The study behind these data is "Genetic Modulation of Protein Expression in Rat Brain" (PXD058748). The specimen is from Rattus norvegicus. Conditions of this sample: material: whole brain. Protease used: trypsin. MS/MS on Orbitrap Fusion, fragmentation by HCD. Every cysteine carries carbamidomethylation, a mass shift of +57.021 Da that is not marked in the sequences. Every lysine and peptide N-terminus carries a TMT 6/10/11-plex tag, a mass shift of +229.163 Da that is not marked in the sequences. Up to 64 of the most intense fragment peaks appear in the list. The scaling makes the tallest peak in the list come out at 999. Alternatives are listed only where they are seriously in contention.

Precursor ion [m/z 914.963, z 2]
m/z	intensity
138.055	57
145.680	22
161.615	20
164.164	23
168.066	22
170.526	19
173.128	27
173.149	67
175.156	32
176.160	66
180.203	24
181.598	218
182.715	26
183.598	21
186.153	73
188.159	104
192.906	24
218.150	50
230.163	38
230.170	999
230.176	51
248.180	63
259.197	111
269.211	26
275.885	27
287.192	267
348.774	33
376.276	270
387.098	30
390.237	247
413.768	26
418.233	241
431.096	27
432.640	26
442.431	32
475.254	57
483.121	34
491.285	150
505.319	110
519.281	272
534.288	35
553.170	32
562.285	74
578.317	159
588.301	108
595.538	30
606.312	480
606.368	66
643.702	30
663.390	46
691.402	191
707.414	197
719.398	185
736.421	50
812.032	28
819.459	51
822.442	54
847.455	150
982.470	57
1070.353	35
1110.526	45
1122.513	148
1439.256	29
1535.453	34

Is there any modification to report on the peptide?
None.

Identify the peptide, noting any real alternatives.
1. GMTSLQCDTTEK 99%

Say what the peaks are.
cleaved tag at 230.170, b4 at 606.312, b3 at 519.281, y1 at 376.276, b1 at 287.192, a2 at 390.237, b2 at 418.233, y4 at 707.414, a5 at 691.402, b5 at 719.398, a4 at 578.317, a3 at 491.285, b6 at 847.455, b8 at 1122.513, a1 at 259.197, y2 at 505.319, b4-H2O at 588.301, y3 at 606.368, y6 at 982.470, y5 at 822.442, a6 at 819.459, y7 at 1110.526

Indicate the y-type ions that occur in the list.
y1, y2, y3, y4, y5, y6 and y7.

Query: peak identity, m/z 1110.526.
m/z 1110.526 is labelled y7, which refers to the last 7 residues (QCDTTEK), charge 1+.

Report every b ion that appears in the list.
b1, b2, b3, b4, b5, b6 and b8.

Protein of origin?
DCN1-like protein (Dcun1d4, A0A8I6A381), residues 221 to 232.